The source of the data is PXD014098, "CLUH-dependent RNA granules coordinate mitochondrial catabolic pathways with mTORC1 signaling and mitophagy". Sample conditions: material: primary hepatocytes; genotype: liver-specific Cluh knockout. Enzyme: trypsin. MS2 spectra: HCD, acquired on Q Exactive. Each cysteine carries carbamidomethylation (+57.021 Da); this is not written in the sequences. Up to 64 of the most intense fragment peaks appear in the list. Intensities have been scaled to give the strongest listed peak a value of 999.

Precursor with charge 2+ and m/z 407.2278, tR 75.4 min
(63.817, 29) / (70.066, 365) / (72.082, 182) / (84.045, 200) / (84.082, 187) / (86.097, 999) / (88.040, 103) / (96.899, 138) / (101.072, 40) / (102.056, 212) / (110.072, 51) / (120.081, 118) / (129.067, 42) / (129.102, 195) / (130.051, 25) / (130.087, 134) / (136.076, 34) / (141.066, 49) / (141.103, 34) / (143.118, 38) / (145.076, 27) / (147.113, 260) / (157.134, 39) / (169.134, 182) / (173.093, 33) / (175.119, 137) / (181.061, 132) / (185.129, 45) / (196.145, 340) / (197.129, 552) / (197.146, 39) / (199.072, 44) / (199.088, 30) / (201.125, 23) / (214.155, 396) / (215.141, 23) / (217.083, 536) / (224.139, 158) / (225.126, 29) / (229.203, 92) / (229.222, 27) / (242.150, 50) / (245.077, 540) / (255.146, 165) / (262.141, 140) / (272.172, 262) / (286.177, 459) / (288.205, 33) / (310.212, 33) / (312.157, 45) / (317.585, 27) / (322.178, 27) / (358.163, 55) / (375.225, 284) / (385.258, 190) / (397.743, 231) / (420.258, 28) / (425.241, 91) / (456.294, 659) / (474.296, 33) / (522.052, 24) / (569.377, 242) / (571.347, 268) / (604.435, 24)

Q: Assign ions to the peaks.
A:
y1: 175.119
y2: 272.172
y3: 385.258
y4: 456.294
y5: 569.377
b2: 245.077
b3: 358.163
y2-NH3: 255.146
a1: 88.040
a2: 217.083
internal IA-CO: 157.134
internal IA: 185.129
immonium P: 70.066
immonium E-H2O: 84.045
immonium L/I: 86.097
immonium E: 102.056

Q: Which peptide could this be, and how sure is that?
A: DEIAIPR (99%)